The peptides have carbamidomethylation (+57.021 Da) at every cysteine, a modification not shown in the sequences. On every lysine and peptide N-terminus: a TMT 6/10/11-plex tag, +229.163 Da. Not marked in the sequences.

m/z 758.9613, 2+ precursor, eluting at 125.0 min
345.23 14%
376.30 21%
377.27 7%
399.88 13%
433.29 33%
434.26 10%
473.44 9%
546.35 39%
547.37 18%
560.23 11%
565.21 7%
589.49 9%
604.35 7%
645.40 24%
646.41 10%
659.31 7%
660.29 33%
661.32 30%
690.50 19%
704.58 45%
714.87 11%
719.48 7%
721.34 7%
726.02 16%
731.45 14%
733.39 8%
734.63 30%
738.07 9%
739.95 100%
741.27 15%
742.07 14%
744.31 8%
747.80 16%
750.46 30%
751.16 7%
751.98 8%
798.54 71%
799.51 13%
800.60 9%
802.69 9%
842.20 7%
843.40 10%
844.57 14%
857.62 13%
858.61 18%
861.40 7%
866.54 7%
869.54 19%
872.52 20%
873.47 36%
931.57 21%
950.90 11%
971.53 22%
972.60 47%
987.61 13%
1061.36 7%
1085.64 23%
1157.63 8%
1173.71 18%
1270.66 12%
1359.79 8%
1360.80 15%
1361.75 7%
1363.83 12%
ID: DWEVLVLGK
Probability correct: 99%
Mods: only the fixed ones
Molecular formula: C66[13C]8H119N13[15N]2O18
Calculated mass: 1515.9067 Da
Mass error: +0.9 ppm
Explained intensity: 24%
Protein: G1/S-specific cyclin-D3 (CCND3, P30281)
Residues: 139-147
Taxon: Homo sapiens
Order not shown by the fragments: W2-E3, V4-L5
Fragment annotation: 376.30 = y1 | 433.29 = y2 | 546.35 = y3 | 645.40 = y4 | 857.62 = y6 | 345.23 = b1 | 660.29 = b3 | 872.52 = b5 | 971.53 = b6 | 741.27 = b4-H2O | 377.27 = y1 iso1 | 434.26 = y2 iso1 | 547.37 = y3 iso1 | 646.41 = y4 iso1

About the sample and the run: Biological source: Homo sapiens. Recorded for this sample: fraction: 17. Proteolysis was carried out with trypsin. Instrument and fragmentation method: Orbitrap Fusion Lumos, CID. MS2 resolution: low (0.5 m/z tolerance).